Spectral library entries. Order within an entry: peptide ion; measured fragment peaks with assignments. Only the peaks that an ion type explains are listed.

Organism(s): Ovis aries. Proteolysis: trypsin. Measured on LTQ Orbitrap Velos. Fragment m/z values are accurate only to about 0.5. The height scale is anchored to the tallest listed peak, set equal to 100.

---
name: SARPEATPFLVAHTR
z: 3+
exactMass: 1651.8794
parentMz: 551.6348
productMz: [175.15,276.14,315.20,405.64,413.22,414.19,466.35,479.42,484.28,485.34,583.40,584.48,612.35,613.39,695.39,696.48,697.56,713.41,714.40,843.52,957.56,958.62,1070.74]
h: [14,11,6,6,53,10,6,6,100,23,97,31,14,7,22,54,14,77,28,10,26,14,14]
annotation: ["y1","y2","b3","b8 2+","y3","y3 M+1","y4-H2O","b9 2+","y4","y4 M+1","y5","y5 M+1","b6","b6 M+1","b7-H2O","y6","y6 M+1","b7","b7 M+1","y7","b9","b9 M+1","b10"]
Conf.: 99%